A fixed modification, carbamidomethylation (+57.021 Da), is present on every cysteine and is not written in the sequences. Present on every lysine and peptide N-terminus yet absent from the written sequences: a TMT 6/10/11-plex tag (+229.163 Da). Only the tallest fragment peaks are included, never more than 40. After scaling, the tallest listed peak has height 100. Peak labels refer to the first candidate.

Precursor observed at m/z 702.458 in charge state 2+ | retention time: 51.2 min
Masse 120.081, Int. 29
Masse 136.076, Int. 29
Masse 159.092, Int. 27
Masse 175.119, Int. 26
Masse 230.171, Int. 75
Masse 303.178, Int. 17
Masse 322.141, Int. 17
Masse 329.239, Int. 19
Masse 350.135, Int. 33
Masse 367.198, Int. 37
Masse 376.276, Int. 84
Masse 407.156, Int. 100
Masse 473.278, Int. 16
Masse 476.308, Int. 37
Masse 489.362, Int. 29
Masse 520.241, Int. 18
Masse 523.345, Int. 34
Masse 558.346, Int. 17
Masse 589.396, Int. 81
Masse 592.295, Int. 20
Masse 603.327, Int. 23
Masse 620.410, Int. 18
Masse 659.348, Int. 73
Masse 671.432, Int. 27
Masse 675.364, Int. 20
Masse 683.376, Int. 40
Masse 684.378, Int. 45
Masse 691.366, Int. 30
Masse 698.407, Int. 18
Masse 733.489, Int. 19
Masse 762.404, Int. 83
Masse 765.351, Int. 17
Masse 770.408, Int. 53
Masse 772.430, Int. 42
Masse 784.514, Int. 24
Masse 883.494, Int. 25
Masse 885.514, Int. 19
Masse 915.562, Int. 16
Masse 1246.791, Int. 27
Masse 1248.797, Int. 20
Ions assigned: 230.171 -> tag ion, 376.276 -> y1, 489.362 -> y2, 558.346 -> b4, 620.410 -> y3, 671.432 -> b5, 733.489 -> y4, 784.514 -> b6, 915.562 -> b7
Peptide call: GASLLLMLK
Estimated confidence: 99%
Could also be: none close
Molecular formula: C59[13C]8H120N12[15N]2O15S
Monoisotopic mass: 1402.8987 Da
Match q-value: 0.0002
Stretches of unproven order: G1-L4

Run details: The sample was obtained from Rattus norvegicus. Digest: trypsin. Acquired on Q Exactive HF with HCD.